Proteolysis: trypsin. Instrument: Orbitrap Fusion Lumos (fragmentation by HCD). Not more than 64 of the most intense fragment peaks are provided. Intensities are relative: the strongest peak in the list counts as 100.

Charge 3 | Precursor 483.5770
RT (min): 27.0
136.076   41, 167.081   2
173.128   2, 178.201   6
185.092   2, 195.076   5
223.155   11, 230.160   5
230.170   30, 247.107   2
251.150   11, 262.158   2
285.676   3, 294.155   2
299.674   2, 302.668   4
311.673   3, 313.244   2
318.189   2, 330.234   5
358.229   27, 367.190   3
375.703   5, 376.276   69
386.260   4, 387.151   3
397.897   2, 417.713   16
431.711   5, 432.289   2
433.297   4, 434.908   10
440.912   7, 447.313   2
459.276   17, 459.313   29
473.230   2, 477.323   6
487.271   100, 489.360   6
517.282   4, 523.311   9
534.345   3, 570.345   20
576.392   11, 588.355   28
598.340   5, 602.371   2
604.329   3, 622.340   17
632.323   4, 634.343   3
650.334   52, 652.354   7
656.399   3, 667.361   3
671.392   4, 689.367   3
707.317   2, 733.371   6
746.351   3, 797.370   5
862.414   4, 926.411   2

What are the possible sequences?
[+229.1629]-QEYM[+15.9949]EM[+15.9949]K[+229.1629]
Confidence: confident

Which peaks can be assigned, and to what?
- b2, 487.271
- y1, 376.276
- b3, 650.334
- imm Y, 136.076
- tag ion, 230.170
- y2-CH4SO, 459.313
- y3-CH4SO, 588.355
- b1, 358.229
- a3, 622.340
- a2, 459.276
- y2, 523.311
- y3, 652.354
- b4-CH4SO, 733.371
- a1, 330.234
- y2-CH4SO^2+, 230.160
- b4, 797.370
- b5-CH4SO, 862.414
- b3-H2O, 632.323
- y3-H2O, 634.343
- b5, 926.411
- y2^2+, 262.158